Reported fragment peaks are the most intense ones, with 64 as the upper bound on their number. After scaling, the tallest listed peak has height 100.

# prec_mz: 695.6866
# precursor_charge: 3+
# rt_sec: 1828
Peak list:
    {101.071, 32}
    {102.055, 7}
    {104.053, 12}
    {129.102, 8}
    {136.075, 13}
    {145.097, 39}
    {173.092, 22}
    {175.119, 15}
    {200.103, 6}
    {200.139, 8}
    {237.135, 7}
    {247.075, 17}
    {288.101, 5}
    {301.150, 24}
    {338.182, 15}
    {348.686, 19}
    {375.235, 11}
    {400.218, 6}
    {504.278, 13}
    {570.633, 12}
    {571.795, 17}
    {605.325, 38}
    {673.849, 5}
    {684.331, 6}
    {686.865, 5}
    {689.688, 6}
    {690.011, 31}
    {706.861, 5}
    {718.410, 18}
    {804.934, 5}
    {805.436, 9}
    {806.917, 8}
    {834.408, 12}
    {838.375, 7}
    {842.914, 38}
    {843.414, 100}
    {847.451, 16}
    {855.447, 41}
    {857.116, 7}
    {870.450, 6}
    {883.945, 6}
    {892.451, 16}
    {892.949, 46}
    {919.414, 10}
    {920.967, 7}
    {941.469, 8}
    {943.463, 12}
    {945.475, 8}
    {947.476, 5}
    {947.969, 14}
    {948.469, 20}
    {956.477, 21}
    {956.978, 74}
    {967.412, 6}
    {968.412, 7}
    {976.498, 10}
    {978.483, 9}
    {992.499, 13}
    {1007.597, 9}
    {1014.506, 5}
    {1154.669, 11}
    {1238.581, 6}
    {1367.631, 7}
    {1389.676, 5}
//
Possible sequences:
* TAQVPREYYEELTETVR via the M+1 peak [0.90]
Molecular formula: C91H142N24O32 | Intensity explained: 61% | Backbone bonds with an ion: 11 of 16 | Measured neutral mass: 2084.038 Da (M+1 peak) | Residues whose order the peaks leave open: T1-A2, P5-Y8, T15-V16
What each peak is: 101.071 is imm Q; 102.055 is imm E; 136.075 is imm Y; 145.097 is a2; 173.092 is b2; 175.119 is y1; 301.150 is b3; 375.235 is y3; 400.218 is b4; 504.278 is y4; 605.325 is y5; 718.410 is y6; 838.375 is int PREYYE; 842.914 is y13++; 843.414 is y13++ M+1; 847.451 is y7; 892.451 is y14++; 892.949 is y14++ M+1; 945.475 is b8; 947.476 is y15-H2O++; 947.969 is y15-NH3++; 948.469 is y15-NH3++ M+1; 956.477 is y15++; 956.978 is y15++ M+1; 976.498 is y8

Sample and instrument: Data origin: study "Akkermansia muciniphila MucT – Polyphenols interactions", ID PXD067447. Sample: Akkermansia muciniphila ATCC BAA-835. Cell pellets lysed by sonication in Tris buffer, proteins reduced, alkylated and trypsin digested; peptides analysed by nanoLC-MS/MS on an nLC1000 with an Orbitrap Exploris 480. Sample details: strain: MucT (ATCC BAA-835); material: cells; medium: basal medium; treatment: vehicle control; time: 12 h. Proteolysis was carried out with trypsin. The mass spectrometer used was Orbitrap Exploris 480, with HCD as the fragmentation method.